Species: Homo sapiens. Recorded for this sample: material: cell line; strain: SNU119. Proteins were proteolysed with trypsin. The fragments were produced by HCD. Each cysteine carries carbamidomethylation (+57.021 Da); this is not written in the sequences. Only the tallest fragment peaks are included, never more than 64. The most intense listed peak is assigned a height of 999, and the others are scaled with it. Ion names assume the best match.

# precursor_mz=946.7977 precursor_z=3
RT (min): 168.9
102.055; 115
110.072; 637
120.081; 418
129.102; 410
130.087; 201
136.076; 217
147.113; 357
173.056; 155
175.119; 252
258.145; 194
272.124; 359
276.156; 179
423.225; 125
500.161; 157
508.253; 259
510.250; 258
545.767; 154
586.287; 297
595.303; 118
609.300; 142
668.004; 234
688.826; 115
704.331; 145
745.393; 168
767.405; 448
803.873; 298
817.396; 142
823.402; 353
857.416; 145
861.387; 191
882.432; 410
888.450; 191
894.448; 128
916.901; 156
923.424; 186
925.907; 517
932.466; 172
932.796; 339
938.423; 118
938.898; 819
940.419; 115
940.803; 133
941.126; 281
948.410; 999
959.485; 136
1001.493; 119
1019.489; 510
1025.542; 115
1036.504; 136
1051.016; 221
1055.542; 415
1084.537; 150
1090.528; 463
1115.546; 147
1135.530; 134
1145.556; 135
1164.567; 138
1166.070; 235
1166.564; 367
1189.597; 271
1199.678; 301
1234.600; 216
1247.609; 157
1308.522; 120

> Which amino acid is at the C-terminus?
R (arginine).

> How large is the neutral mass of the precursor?
2837.371 Da, obtained as 3 × (m/z − 1.00728).

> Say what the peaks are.
175.119 = y1 +R; 767.405 = y7; 882.432 = y8 +D; 1019.489 = y9 +H; 510.250 = y9^2; 1090.528 = y10 +A; 545.767 = y10^2; 1189.597 = y11 +V; 595.303 = y11^2; 1051.016 = y19^2; 1115.546 = y20^2 +E; 1166.070 = y21^2 +T; 1234.600 = y22^2 +H; 823.402 = y22^3; 272.124 = b2 +[+43.0058]-DL; 508.253 = b4 +VH; 609.300 = b5 +T; 923.424 = b8 +EGQ; 1036.504 = b9 +L; 1164.567 = b10 +Q; 704.331 = b12^2 +NE; 1135.530 = b21-17^2; 941.126 = precursor-17^3; 173.056 = int(DG); 102.055 = E immonium; 110.072 = H immonium; 136.076 = Y immonium; 1166.564 = y21^2 iso1

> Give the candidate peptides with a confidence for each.
[+43.0058]-DLVHTEGQLQNEEIVAHDGSATYLR - 0.99